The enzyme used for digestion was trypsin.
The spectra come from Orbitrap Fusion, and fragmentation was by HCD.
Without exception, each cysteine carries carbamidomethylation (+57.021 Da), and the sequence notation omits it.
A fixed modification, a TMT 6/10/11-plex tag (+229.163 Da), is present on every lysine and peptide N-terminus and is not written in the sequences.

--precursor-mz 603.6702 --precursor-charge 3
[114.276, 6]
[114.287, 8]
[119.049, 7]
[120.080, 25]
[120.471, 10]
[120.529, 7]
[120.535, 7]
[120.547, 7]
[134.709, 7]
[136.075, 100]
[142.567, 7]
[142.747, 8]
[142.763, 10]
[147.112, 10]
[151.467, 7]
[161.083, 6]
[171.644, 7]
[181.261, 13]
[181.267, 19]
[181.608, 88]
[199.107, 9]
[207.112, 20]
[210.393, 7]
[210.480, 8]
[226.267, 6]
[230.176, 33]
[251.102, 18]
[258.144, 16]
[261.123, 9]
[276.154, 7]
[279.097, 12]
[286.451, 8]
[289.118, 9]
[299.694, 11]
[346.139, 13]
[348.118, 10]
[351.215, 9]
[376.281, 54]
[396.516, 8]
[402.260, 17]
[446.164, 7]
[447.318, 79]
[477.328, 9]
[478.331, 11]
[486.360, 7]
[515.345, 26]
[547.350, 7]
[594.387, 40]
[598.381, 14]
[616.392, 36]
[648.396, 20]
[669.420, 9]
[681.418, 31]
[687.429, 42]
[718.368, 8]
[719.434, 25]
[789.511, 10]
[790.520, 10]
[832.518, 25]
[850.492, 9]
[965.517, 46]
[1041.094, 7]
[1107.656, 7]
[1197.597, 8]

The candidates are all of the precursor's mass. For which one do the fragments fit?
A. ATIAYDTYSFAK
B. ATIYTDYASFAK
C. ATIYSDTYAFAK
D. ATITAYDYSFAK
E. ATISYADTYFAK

Answer: D

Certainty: 99%
Labelled peaks:
ion	m/z
Imm-F	120.08
Imm-Y	136.08
y1	376.28
b2	402.26
y2	447.32
b3	515.35
y3	594.39
b4-H2O	598.38
b4	616.39
b5-H2O	669.42
y4	681.42
b5	687.43
b6	850.49
b7	965.52
b9-H2O	1197.60